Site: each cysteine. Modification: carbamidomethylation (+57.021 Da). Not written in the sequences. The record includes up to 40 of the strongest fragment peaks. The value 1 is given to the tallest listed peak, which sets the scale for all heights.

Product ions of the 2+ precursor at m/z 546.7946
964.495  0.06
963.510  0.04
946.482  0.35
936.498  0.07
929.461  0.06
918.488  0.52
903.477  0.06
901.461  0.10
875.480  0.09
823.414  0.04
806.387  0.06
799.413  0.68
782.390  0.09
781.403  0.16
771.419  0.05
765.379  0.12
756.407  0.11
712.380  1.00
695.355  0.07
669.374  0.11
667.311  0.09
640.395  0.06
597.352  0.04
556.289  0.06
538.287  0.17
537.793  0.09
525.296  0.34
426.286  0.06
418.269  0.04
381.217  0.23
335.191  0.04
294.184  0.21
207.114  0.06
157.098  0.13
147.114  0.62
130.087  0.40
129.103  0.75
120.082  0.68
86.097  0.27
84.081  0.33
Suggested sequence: no confident match

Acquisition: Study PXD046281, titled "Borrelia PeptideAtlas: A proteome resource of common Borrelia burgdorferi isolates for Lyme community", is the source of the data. Material from Borreliella burgdorferi was analysed.